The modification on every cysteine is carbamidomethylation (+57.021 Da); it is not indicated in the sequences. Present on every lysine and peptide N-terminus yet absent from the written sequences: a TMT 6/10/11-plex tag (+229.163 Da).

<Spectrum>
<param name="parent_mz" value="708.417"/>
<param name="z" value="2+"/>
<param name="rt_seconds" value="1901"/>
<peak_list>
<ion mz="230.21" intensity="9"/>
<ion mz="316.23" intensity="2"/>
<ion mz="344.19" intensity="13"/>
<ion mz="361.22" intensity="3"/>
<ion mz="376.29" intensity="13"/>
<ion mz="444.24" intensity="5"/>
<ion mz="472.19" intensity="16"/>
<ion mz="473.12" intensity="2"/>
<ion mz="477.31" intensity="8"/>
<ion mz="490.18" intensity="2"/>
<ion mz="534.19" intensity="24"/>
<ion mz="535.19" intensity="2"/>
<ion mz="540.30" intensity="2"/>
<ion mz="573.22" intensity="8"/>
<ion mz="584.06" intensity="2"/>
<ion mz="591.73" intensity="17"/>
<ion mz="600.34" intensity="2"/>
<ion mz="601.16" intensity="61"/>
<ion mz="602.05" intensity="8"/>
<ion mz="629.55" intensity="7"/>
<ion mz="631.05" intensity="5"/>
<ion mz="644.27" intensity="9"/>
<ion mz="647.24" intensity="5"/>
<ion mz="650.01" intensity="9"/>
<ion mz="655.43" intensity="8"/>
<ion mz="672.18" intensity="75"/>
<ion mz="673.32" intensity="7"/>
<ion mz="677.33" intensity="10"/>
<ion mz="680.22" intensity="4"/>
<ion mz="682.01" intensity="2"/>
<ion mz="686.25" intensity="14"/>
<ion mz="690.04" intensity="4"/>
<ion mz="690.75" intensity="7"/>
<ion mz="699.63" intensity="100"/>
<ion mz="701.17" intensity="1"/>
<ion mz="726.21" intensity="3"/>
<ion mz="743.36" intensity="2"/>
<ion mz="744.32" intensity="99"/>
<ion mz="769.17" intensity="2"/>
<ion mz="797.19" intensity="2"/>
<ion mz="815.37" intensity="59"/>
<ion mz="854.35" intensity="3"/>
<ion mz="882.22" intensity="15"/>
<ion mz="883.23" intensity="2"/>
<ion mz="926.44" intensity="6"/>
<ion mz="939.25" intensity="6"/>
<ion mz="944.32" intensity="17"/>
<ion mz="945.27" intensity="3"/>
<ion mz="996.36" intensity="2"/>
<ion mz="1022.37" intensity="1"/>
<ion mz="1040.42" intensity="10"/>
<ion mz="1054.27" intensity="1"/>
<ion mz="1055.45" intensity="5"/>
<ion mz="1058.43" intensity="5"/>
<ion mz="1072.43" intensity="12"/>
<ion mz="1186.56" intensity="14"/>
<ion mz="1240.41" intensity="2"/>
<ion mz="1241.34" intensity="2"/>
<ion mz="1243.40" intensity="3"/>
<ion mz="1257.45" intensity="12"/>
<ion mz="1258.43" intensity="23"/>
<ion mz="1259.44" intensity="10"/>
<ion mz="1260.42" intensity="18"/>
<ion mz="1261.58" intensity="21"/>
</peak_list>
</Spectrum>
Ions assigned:
| m/z | ion |
|---|---|
| 376.29 | y1 |
| 477.31 | y2 |
| 534.19 | y3 |
| 647.24 | y4 |
| 744.32 | y5 |
| 815.37 | y6 |
| 944.32 | y7 |
| 1072.43 | y8 |
| 344.19 | b1 |
| 472.19 | b2 |
| 601.16 | b3 |
| 672.18 | b4 |
| 769.17 | b5 |
| 882.22 | b6 |
| 939.25 | b7 |
| 1040.42 | b8 |
| 926.44 | y7-H2O |
| 1055.45 | y8-NH3 |
| 584.06 | b3-NH3 |
| 1022.37 | b8-H2O |
| 444.24 | a2 |
| 573.22 | a3 |
| 854.35 | a6 |
| 699.63 | prec-H2O++ |
| 473.12 | b2 isotope |
| 535.19 | y3 isotope |
| 602.05 | b3 isotope |
| 673.32 | b4 isotope |
| 883.23 | b6 isotope |
| 945.27 | y7 isotope |
Leading candidate: NQEAPLGTK (prob. 0.99)
PTMs: only the fixed ones
Molecular formula: C56[13C]8H108N14[15N]2O19
Monoisotopic mass: 1414.8186 Da
Intensity explained: 71%
Organism: Mus musculus
Order taken from the database: none

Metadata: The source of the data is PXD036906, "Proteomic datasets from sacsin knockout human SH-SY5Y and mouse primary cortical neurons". The sample originates from Mus musculus. Digest: trypsin. The experiment used CID for fragmentation. The fragment scans are low resolution (about ±0.5 m/z).